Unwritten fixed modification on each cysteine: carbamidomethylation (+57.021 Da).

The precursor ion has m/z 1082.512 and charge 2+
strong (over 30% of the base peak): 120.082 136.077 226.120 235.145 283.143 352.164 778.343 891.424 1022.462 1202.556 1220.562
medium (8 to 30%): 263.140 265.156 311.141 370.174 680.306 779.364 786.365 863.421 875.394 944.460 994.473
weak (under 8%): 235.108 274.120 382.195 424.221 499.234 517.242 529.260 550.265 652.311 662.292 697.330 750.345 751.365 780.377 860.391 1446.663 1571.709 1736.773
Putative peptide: FSQMFHLMPTPQGSFYVF - high, 90%
Elemental formula: C104H142N22O25S2
Theoretical neutral mass: 2162.9958 Da
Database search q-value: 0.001
Neutral mass: 2163.009 Da
Order taken from the database: F1-S2, Q3-H6, P9-T10, P11-F15, V17-F18
Identified fragments: 120.08 [immonium F], 136.08 [immonium Y], 226.12 [internal PQ], 235.11 [b2], 235.15 [internal YV-CO], 263.14 [internal YV], 265.16 [y2], 283.14 [internal PQG], 311.14 [internal FY], 370.17 [internal PQGS], 382.20 [internal HLM], 424.22 [internal PTPQ], 517.24 [internal PQGSF], 529.26 [internal MFHL], 680.31 [internal PQGSFY], 750.35 [a6], 778.34 [b6], 786.37 [b14-H2O++], 860.39 [b15-NH3++], 863.42 [a7], 891.42 [b7], 944.46 [y8], 994.47 [a8], 1022.46 [b8], 1202.56 [b10-H2O], 1220.56 [b10], 1571.71 [b14-H2O], 1736.77 [b15]

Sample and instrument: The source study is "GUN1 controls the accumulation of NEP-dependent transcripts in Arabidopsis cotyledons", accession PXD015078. The sample material stems from Arabidopsis thaliana. Recorded for this sample: strain: Col-0; genotype: wild type; material: seedlings (cotyledons); treatment: lincomycin; time: 6 days after sowing; extract: soluble protein fraction. The protein sample was treated with trypsin for digestion. The instrument was Q Exactive.